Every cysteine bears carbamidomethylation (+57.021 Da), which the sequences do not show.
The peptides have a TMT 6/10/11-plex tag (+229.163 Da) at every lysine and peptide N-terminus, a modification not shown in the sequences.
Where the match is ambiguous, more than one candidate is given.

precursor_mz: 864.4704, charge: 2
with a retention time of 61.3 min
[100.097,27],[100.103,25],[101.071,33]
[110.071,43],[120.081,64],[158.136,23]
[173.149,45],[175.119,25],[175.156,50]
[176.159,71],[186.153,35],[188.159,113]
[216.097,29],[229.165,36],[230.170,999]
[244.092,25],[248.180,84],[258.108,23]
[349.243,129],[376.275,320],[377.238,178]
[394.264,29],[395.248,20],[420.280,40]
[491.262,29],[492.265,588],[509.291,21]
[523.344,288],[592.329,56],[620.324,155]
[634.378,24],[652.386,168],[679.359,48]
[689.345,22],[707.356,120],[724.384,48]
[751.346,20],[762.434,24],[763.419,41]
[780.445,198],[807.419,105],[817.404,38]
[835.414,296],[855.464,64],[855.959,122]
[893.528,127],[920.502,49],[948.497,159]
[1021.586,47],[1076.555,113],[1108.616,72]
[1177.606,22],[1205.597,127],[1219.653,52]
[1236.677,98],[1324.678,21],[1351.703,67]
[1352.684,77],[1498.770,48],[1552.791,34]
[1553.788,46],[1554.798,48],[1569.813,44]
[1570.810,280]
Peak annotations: y_1 +K (376.28), y_2 +F (523.34), y_3 +E (652.39), y_4 +Q (780.45), y_5 +I (893.53), y_6 +Q (1021.59), y_7 +S (1108.62), y_8 +Q (1236.68), y_9 +D (1351.70), b_1 +F (377.24), b_2 +D (492.27), b_3 +Q (620.32), b_4 +S (707.36), b_5 +Q (835.41), b_6 +I (948.50), b_7 +Q (1076.56), b_8 +E (1205.60), y_3-18 (634.38), y_4-18 (762.43), y_4-17 (763.42), y_8-17 (1219.65), b_4-18 (689.35), b_5-18 (817.40), a_1 (349.24), a_3 (592.33), a_4 (679.36), a_5 (807.42), a_6 (920.50), a_8 (1177.61), p-18^2 (855.46), p-17^2 (855.96), int QS (216.10), int DQ (244.09), int QE (258.11), Q immonium (101.07), F immonium (120.08), intact tag (230.17)
First choice: FDQSQIQEFK
Confidence: near certain
Modified residues: only the fixed ones
Elemental formula: C73[13C]8H124N16[15N]2O23
Matched intensity: 79%
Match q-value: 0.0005
Precursor neutral mass: 1726.926 Da
Cleavage: one end was not made by the enzyme
Order not shown by the fragments: none

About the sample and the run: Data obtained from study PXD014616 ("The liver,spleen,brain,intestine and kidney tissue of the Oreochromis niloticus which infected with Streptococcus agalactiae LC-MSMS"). The sample was sourced from Oreochromis niloticus niloticus. Recorded for this sample: fraction: 10. The protease here was trypsin. Run on Q Exactive, fragmented with HCD.